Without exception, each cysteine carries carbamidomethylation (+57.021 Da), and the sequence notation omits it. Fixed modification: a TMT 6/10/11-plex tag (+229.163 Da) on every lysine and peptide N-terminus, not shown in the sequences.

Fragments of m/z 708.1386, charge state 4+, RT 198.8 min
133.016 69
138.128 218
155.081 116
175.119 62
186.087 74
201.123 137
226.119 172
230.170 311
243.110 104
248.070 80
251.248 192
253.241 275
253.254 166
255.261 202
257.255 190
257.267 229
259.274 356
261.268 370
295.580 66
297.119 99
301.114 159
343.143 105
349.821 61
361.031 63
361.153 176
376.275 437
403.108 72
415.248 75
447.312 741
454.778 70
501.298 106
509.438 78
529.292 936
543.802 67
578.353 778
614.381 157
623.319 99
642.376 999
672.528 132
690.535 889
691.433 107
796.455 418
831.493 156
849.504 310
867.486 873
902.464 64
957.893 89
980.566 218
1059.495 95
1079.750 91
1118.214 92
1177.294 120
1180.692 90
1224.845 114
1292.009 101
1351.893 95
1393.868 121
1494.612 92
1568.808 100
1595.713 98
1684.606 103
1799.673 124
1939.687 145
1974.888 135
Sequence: ANNLPGAICSLVQGGADIGTLMAK
Posterior probability: 0.90
Could also be: -
Theoretical neutral mass: 2828.5294 Da; Precursor mass error: -1.5 ppm; Share of listed intensity explained: 57%; Backbone bonds with an ion: 11 of 23; Residues the ladder does not order: A1-N2, P5-G6, C9-I18, G19-T20
Fragment assignments: 376.275 -> y1, 447.312 -> y2, 578.353 -> y3, 691.433 -> y4, 849.504 -> y6, 415.248 -> b2, 529.292 -> b3, 642.376 -> b4, 796.455 -> b6, 867.486 -> b7, 980.566 -> b8, 831.493 -> y6-H2O, 501.298 -> a3, 614.381 -> a4, 155.081 -> int. PG, 186.087 -> int. QG, 201.123 -> int. SL, 226.119 -> int. PGA, 243.110 -> int. QGG, 248.070 -> int. CS, 301.114 -> int. GGAD, 343.143 -> int. ICS-H2O, 361.153 -> int. ICS, 230.170 -> cleaved tag

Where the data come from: Material from Mytilus galloprovincialis was analysed. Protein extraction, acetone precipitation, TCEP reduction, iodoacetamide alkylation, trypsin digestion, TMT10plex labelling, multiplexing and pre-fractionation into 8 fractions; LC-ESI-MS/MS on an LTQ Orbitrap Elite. Recorded for this sample: material: oocytes; multiplexed conditions: seawater control, DMSO 1.5 M, ethylene glycol 1.5 M, each cryoprotectant with flash freezing or monitored slow freezing; fraction: 8. Protein cleavage by trypsin. Instrument | LTQ Orbitrap Elite.